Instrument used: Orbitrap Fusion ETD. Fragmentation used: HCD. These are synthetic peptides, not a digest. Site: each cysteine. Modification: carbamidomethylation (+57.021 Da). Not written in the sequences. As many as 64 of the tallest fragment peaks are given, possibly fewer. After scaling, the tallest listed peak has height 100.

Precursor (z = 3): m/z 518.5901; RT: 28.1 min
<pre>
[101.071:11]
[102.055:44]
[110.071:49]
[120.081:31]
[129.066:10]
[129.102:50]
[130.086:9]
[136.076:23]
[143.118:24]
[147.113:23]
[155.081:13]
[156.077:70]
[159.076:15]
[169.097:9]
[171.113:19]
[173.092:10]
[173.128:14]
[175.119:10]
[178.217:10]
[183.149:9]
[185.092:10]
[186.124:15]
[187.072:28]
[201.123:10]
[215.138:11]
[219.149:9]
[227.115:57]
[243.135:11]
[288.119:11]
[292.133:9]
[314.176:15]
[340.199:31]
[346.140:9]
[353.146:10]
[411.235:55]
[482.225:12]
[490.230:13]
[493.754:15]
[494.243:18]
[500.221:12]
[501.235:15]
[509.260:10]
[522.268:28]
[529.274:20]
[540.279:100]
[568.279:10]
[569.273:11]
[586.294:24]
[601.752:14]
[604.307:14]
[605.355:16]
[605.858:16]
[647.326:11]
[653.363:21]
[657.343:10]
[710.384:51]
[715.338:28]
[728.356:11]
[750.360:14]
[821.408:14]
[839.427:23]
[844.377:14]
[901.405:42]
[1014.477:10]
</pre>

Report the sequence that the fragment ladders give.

The precursor has m/z 518.5901 and charge 3+, which gives a neutral mass of 1552.748 Da.

y ladder (C-terminus first), start = water + proton (19.018):
y1 156.077: +137.059 = H
y2 227.115: +71.038 = A
y3 340.199: +113.084 = L/I
y4 411.235: +71.036 = A
y5 540.279: +129.044 = E
y6 653.363: +113.084 = L/I
y7 710.384: +57.021 = G
y8 839.427: +129.043 = E
From the last y ion up to MH+: 714.33 = a gap (residues unknown)

b-ion ladder, read starting at the N-terminus, from a single proton (1.007):
b2 186.124: +185.117 = possibly G + K
b? 529.274: +343.150 = a gap (residues unknown)
b? 586.294: +57.020 = G
b? 715.338: +129.044 = E
b? 844.377: +129.039 = E
b? 901.405: +57.028 = G
b? 1014.477: +113.072 = L/I

So far the sequence reads <185.117><343.150>GEEGLEALAH, with masses in place of the unread parts. I and L are not distinguished.

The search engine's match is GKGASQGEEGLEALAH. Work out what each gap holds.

- GK: calculated 185.116, observed 185.117
- GASQ: calculated 343.149, observed 343.150
Its calculated mass is 1552.748 Da, and the precursor gives 1552.748.

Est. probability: 99%
Peak annotations: y5 540.279; y1 156.077; y2 227.115; y4 411.235; y7 710.384; imm. H 110.071; imm. E 102.055; b10 901.405; y3 340.199; b8 715.338; int(GE) 187.072; y5-H2O 522.268; int(GL-CO) 143.118; b7 586.294; y8 839.427; y6 653.363; b6 529.274; int(GL) 171.113; int(AS) 159.076; int(LEA) 314.176; b2 186.124; y8-H2O 821.408; b9 844.377; int(LE) 243.135; int(LE-CO) 215.138; imm. Q 101.071; b7-NH3 569.273; b7-H2O 568.279; b11 1014.477; int(GA) 129.066; b2-NH3 169.097